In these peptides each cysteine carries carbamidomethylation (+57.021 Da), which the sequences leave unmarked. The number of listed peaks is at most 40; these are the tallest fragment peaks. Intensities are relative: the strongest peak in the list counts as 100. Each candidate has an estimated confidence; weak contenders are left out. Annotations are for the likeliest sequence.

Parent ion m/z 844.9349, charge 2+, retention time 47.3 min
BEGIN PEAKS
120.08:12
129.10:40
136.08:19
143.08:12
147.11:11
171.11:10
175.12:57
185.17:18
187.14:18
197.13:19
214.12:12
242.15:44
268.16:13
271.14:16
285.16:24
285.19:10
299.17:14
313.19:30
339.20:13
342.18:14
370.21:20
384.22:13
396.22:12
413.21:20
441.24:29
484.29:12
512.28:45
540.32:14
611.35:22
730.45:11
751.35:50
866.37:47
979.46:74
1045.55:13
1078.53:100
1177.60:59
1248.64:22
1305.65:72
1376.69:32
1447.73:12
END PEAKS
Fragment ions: y9 = 1078.53, y8 = 979.46, y12 = 1305.65, y10 = 1177.60, y1 = 175.12, y6 = 751.35, y7 = 866.37, b7 = 512.28, b3 = 242.15, y13 = 1376.69, b4 = 313.19, b6 = 441.24, b8 = 611.35, y11 = 1248.64, internal AAGA = 271.14, internal VAAG = 299.17, b5 = 384.22, y14 = 1447.73, a7 = 484.29, b2 = 143.08, imm(F) = 120.08, internal AV = 171.11, a4 = 285.19
Plausible peptides:
1. AAVAAGAVVIDNSNNFR, probability 0.90
Molecular formula: C72H117N23O24
Share of listed intensity explained: 73%
Cleavages seen: 11 of 16
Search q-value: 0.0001
Order not shown by the fragments: N12-F16

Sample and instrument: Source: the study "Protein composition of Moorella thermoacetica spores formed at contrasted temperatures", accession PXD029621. Taxon: Moorella thermoacetica ATCC 39073. Conditions of this sample: strain: ATCC 39073; material: spores; treatment: sporulation at 55 °C; medium: meat liver agar; extract: total spore protein extract. Digestion enzyme: trypsin. Setup: Exactive Plus, HCD.